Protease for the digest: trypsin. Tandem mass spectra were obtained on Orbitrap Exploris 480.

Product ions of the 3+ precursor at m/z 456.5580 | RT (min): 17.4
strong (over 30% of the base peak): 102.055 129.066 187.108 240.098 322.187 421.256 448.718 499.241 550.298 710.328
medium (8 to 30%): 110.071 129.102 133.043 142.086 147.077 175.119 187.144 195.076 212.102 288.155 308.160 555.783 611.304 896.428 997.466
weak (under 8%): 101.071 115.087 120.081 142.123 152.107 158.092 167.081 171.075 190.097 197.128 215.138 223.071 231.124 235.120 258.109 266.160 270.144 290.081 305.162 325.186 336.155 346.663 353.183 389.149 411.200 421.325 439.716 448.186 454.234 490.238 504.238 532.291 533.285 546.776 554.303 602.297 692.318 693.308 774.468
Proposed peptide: EQLTK(+58.01)C(+57.02)EVFR
Match confidence: 0.75
Other contenders: none of these (0.25)
Fragment annotation: imm. Q 101.07, a1 102.06, imm. F 120.08, imm. C(cam) 133.04, y1-NH3 158.09, y1 175.12, int(LT-CO) 187.14, int(LT-H2O) 197.13, int(LT) 215.14, b2-H2O 240.10, b2 258.11, int(TK(+58.01)-H2O) 270.14, int(TK(+58.01)) 288.16, int(C(+57.02)E) 290.08, y2-NH3 305.16, y2 322.19, y5-H2O²⁺ 346.66, b3-H2O 353.18, int(C(+57.02)EV) 389.15, y3 421.26, y6-H2O²⁺ 439.72, int(TK(+58.01)C(+57.02)) 448.19, y6²⁺ 448.72, y7-H2O²⁺ 490.24, y7²⁺ 499.24, y4-H2O 532.29, y8-H2O²⁺ 546.78, y4 550.30, y8²⁺ 555.78, y9-NH3²⁺ 611.30, y5-H2O 692.32, y5-NH3 693.31, y5 710.33, y6 896.43, y7 997.47